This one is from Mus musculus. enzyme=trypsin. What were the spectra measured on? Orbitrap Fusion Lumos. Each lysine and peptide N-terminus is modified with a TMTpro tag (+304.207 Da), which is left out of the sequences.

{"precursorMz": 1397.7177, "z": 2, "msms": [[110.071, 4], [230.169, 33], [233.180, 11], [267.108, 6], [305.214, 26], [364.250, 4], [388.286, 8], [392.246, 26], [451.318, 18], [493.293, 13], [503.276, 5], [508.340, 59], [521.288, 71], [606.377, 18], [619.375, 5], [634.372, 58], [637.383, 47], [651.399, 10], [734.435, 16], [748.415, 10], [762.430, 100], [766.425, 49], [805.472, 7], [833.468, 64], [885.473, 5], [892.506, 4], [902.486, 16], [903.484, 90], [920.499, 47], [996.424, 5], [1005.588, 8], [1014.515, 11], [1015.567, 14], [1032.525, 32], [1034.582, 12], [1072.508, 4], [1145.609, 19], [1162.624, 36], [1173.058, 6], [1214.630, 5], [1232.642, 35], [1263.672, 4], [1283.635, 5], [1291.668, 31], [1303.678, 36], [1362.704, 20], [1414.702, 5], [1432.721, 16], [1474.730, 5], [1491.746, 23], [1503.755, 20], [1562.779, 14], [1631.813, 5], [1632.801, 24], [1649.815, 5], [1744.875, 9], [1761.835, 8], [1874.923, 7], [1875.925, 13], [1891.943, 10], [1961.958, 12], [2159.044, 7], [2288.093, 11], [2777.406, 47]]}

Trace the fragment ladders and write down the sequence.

Since the precursor at m/z 1397.7177 has charge 2+, its neutral mass is 2793.421 Da.

We read the y series from the C-terminus, starting from water plus a proton (19.018):
y1 451.318: +432.300 = K(+304.21)
y2 508.340: +57.022 = G
y3 637.383: +129.043 = E
y4 766.425: +129.042 = E
y5 903.484: +137.059 = H
y6 1032.525: +129.041 = E
y7 1145.609: +113.084 = L/I
y8 1232.642: +87.033 = S
y9 1303.678: +71.036 = A
y10 1432.721: +129.043 = E
y11 1503.755: +71.034 = A
y12 1632.801: +129.046 = E
y13 1761.835: +129.034 = E
y14 1874.923: +113.088 = L/I
y15 1961.958: +87.035 = S
Remainder from the last y ion to MH+: 832.47 = a gap of unknown composition

The b ions, taken from the N-terminus, build up from a proton (1.007):
b1 392.246: +391.239 = S with the terminal +304.21
b2 521.288: +129.042 = E
b3 634.372: +113.084 = L/I
b4 762.430: +128.058 = Q
b5 833.468: +71.038 = A
b6 920.499: +87.031 = S
b8 1162.624: +242.125 = possibly E + L/I (order not shown)
b9 1291.668: +129.044 = E
b10 1362.704: +71.036 = A
b11 1491.746: +129.042 = E
b12 1562.779: +71.033 = A
b13 1649.815: +87.036 = S
b15 1891.943: +242.128 = possibly E + L/I (order not shown)

Match: SELQASLEEAEASLEHEEGK, calculated mass 2793.417 Da. The steps do not tell L from I, so the letters chosen there are not shown by the ladders.

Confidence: 99%
Fragment annotation: imm(H) 110.071; EH internal 267.108; cleaved tag 305.214; a1 364.250; b1 392.246; y1 451.318; a2 493.293; b2-18 503.276; y2 508.340; b2 521.288; a3 606.377; y3-18 619.375; b3 634.372; y3 637.383; a4 734.435; y4-18 748.415; b4 762.430; y4 766.425; a5 805.472; b5 833.468; y5-18 885.473; a6 892.506; b6-18 902.486; y5 903.484; b6 920.499; y6-18 1014.515; b7-18 1015.567; y6 1032.525; y17-17^2 1072.508; y7 1145.609; b8 1162.624; y8-18 1214.630; y8 1232.642; a9 1263.672; b9 1291.668; y9 1303.678; b10 1362.704; y10-18 1414.702; y10 1432.721; b11-17 1474.730; b11 1491.746; y11 1503.755; b12 1562.779; b13-18 1631.813; y12 1632.801; b13 1649.815; b14-18 1744.875; y13 1761.835; y14 1874.923; y14+i 1875.925; b15 1891.943; y15 1961.958